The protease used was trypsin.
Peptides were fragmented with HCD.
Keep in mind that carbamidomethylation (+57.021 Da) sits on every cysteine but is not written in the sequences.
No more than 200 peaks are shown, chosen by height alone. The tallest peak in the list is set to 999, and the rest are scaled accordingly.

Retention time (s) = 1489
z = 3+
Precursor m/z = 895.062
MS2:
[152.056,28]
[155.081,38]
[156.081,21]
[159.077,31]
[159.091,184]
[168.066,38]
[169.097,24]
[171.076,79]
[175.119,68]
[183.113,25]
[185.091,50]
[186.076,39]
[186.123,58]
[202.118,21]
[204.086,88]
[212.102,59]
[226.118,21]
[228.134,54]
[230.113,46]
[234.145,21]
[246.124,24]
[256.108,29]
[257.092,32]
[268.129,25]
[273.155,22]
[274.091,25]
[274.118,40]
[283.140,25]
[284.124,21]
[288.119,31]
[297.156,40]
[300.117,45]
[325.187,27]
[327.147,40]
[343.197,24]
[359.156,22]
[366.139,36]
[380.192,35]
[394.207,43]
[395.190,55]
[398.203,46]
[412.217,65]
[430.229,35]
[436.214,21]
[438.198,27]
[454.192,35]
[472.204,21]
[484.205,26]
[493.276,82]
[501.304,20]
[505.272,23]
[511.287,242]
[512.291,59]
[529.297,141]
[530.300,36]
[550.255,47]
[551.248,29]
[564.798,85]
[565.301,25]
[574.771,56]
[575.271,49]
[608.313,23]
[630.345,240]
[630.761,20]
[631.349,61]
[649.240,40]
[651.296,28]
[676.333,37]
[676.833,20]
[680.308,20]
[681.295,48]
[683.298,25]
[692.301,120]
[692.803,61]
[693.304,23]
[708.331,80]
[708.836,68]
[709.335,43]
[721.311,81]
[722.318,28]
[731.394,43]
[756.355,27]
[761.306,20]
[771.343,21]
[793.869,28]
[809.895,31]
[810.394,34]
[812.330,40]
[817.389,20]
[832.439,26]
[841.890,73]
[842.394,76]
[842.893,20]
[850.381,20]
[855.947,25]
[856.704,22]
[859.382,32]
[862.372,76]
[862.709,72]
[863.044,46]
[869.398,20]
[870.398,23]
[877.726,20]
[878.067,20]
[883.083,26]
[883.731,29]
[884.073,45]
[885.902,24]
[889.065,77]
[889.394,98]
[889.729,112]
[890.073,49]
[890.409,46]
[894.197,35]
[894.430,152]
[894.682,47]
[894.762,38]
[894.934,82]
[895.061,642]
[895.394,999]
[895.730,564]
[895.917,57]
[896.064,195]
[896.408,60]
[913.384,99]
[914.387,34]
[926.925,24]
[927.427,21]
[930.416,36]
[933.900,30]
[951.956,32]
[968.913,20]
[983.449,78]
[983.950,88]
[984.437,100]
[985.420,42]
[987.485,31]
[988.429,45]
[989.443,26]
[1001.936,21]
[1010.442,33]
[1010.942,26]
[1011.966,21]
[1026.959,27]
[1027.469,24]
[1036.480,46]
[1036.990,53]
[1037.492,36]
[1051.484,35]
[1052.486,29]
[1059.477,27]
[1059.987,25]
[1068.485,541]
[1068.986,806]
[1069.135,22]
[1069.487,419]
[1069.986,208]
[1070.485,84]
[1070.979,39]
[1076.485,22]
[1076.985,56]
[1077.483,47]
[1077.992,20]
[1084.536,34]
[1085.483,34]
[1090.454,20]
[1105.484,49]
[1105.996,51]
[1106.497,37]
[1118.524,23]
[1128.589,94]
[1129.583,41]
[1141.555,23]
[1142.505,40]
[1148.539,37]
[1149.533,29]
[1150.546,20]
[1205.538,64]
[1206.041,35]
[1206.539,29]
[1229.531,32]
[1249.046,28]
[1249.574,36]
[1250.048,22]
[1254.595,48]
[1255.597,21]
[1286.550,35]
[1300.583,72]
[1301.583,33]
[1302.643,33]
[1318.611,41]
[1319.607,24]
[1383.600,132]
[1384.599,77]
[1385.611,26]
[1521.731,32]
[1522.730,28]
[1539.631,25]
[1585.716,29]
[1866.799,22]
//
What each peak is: 895.394 = precursor^3 iso1, 895.061 = precursor^3, 895.730 = precursor^3 iso2, 896.064 = precursor^3 iso3, 159.091 = immonium W, 1383.600 = y14, 692.301 = y14^2, 889.729 = precursor-H2O^3 iso2, 984.437 = y9, 913.384 = y8, 889.394 = precursor-H2O^3 iso1, 983.449 = b10-H2O, 889.065 = precursor-H2O^3, 1384.599 = y14 iso1, 1300.583 = b13, 175.119 = y1, 1205.538 = y25^2, 692.803 = y14^2 iso1, 212.102 = internal GTA-H2O, 1105.996 = y23^2 iso1, 1105.484 = y23^2, 681.295 = y6, 550.255 = y5, 230.113 = internal GTA, 300.117 = internal PSD, 1142.505 = y11, 812.330 = y7, 327.147 = b3-H2O, 274.118 = b2, 1106.497 = y23^2 iso2, 454.192 = internal PSDPG, 1286.550 = y13, 1206.041 = y25^2 iso1, 1085.483 = y10, 914.387 = y8 iso1, 1301.583 = b13 iso1, 1229.531 = y12, 288.119 = internal SAE, 933.900 = y19^2, 1206.539 = y25^2 iso2, 256.108 = b2-H2O, 1249.046 = y26^2, 484.205 = y9-NH3^2, 1385.611 = y14 iso2, 683.298 = y14-H2O^2, 885.902 = b19^2, 246.124 = a2, 693.304 = y14^2 iso2, 359.156 = internal SAEA, 273.155 = internal SGK, 1866.799 = y19, 1001.936 = b21^2, 771.343 = b16^2, 436.214 = y4, 850.381 = b18^2, 817.389 = b8
Candidate sequences:
  WSAEASGKPSPSDPGSGTATMMNSSSR | very strong, 99%
Modifications: none | Molecular formula: C108H171N33O43S2 | Intensity explained: 39% | Bonds covered: 16 of 26 | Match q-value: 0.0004 | Neutral mass: 2682.164 Da